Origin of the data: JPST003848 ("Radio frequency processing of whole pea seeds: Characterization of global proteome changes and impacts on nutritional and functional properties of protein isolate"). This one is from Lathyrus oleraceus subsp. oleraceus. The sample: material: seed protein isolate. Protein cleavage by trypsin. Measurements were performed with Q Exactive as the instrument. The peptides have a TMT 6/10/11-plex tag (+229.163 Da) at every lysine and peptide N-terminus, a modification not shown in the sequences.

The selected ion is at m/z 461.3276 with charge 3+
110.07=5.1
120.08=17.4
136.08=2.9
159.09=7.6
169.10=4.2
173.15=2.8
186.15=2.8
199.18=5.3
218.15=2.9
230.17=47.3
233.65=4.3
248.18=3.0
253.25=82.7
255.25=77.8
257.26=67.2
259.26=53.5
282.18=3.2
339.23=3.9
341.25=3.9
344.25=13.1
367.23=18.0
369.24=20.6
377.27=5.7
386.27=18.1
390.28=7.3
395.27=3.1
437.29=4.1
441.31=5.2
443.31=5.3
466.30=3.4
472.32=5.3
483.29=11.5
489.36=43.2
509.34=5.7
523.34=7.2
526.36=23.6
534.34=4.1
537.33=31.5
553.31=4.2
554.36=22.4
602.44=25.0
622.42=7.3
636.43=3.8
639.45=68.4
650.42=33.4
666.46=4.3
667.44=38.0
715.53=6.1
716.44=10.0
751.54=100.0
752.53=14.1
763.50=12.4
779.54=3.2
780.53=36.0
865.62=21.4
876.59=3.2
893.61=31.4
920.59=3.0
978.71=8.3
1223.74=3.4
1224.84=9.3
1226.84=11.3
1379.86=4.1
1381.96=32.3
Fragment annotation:
y2: 489.36
y3: 602.44
y4: 715.53
b1: 386.27
b3: 554.36
b4: 667.44
b5: 780.53
b6: 893.61
b2-NH3: 466.30
b2-NH3++: 233.65
b3-NH3: 537.33
b4-NH3: 650.42
b5-NH3: 763.50
b6-NH3: 876.59
a3: 526.36
a4: 639.45
a5: 752.53
a6: 865.62
precursor: 1381.96
internal PAL: 282.18
internal PALI: 395.27
intact tag: 230.17
Possible peptides:
- RPALILIK, near certain
Modified residues: only the fixed ones | Formula: C60[13C]8H122N14[15N]2O13 | Calculated monoisotopic mass: 1380.9586 Da | Precursor mass error: +1.7 ppm | Explained intensity: 45% | Bond coverage: 5 of 7 | Source protein: Protein disulfide-isomerase (KIW84_057702, A0A9D4X3V5) | Protein positions: 254-261 | Measured neutral mass: 1380.961 Da | Order not fixed by the main ion series: P2-A3, I7-K8